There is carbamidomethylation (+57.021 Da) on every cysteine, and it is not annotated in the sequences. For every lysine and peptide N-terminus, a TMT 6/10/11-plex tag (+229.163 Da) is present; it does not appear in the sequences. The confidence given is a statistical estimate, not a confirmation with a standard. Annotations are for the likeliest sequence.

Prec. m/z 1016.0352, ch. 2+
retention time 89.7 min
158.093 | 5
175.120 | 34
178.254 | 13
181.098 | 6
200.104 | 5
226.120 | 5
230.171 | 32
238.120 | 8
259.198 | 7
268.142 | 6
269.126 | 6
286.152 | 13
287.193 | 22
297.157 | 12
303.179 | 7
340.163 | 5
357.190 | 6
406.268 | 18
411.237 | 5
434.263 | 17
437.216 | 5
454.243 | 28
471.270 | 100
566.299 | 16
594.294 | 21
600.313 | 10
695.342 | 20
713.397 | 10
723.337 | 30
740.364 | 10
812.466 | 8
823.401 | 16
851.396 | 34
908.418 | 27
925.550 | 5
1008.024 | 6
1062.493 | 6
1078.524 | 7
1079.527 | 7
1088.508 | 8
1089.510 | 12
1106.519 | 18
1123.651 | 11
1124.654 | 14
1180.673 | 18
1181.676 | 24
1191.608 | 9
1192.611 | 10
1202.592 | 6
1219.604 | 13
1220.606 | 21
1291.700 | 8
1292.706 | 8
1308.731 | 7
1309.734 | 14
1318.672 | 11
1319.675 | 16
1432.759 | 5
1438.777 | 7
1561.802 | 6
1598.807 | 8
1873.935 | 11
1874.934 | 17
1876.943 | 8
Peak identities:
* 175.120 = y1
* 303.179 = y2
* 471.270 = y4
* 600.313 = y5
* 713.397 = y6
* 812.466 = y7
* 925.550 = y8
* 1123.651 = y10
* 1180.673 = y11
* 1308.731 = y12
* 287.193 = b1
* 434.263 = b2
* 594.294 = b3
* 723.337 = b4
* 851.396 = b5
* 908.418 = b6
* 1106.519 = b8
* 1219.604 = b9
* 1318.672 = b10
* 158.093 = y1-NH3
* 286.152 = y2-NH3
* 357.190 = y3-NH3
* 454.243 = y4-NH3
* 1291.700 = y12-NH3
* 1088.508 = b8-H2O
* 259.198 = a1
* 406.268 = a2
* 566.299 = a3
* 695.342 = a4
* 823.401 = a5
* 1078.524 = a8
* 1191.608 = a9
* 200.104 = int AQ
* 297.157 = int PAQ
* 230.171 = cleaved tag
* 1079.527 = a8 isotope
* 1124.654 = y10 isotope
* 1181.676 = y11 isotope
* 1192.611 = a9 isotope
* 1292.706 = y12-NH3 isotope
* 1319.675 = b10 isotope
Rank 1: GFCEQGPTLVIEPAQR
Reliability: 99%
Modified residues: only the fixed ones | Theoretical neutral mass: 2030.0458 Da | Precursor mass error: +4.9 ppm | Protein match: NADH dehydrogenase (Quinone) (Dhaf_1397, B8FNS8) | Residues: 51-66 | Precursor neutral mass: 2030.056 Da | Stretches of unproven order: P7-T8, P13-A14

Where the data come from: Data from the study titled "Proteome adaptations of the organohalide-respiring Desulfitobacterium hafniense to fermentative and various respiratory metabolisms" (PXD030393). The biological material was derived from Desulfitobacterium hafniense DCB-2. The sample: strain: DCB-2; material: cells; extract: OFF-Gel peptide fraction; fraction: 02. The protease here was trypsin. Instrument = Orbitrap Fusion Lumos; fragmentation = HCD.